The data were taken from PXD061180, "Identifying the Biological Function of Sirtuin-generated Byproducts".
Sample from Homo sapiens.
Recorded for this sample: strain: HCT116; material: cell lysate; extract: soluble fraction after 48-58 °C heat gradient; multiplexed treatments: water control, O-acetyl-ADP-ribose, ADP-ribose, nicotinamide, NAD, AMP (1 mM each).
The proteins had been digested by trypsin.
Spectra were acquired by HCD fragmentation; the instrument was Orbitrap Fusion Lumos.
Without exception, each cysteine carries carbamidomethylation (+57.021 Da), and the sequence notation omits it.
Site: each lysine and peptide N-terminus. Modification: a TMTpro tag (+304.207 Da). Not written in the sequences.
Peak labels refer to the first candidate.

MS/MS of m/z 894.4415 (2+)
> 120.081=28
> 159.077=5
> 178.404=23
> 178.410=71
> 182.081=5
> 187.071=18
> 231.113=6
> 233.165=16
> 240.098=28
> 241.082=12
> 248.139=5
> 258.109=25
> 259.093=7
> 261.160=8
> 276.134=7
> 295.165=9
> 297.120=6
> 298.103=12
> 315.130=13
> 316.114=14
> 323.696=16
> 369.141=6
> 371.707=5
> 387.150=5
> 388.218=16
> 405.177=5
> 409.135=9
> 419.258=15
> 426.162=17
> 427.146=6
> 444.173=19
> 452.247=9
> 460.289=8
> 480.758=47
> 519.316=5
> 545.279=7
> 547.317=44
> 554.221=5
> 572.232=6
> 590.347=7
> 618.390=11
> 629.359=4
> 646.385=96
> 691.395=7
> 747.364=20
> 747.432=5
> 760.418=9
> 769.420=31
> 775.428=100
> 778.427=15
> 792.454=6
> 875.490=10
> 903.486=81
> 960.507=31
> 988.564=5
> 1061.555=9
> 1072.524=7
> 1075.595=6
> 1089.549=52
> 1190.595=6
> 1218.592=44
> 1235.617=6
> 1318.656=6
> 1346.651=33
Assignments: 182.08 (y1), 295.17 (y2), 419.26 (b1), 547.32 (b2), 646.39 (b3), 775.43 (b4), 903.49 (b5), 960.51 (b6), 1089.55 (b7), 1218.59 (b8), 1346.65 (b9), 629.36 (b3-NH3), 1072.52 (b7-NH3), 519.32 (a2), 618.39 (a3), 747.43 (a4), 875.49 (a5), 1061.56 (a7), 1190.60 (a8), 1318.66 (a9), 159.08 (internal-GE-CO), 187.07 (internal-GE), 233.17 (internal-FL-CO), 240.10 (internal-EQ-H2O), 241.08 (internal-EE-H2O), 248.14 (internal-QF-CO), 258.11 (internal-EQ), 259.09 (internal-EE), 261.16 (internal-FL), 276.13 (internal-QF), 297.12 (internal-EQG-H2O), 298.10 (internal-GEE-H2O), 315.13 (internal-EQG), 316.11 (internal-GEE), 369.14 (internal-EEQ-H2O), 387.15 (internal-EEQ), 405.18 (internal-EQF), 444.17 (internal-EQGE), 120.08 (immonium F)
Top hit: NQVEQGEEQFLY (confidence 99%)
Mods: only the fixed ones
Precursor mass error: -0.8 ppm
Matched intensity: 69%
Backbone bonds with an ion: 11 of 11
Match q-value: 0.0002
Protein: Glucocorticoid modulatory element-binding protein 1 (GMEB1, Q9Y692)
Taxon: Homo sapiens
Neutral mass: 1786.868 Da
Specificity: one end was not made by the enzyme
Order not shown by the fragments: none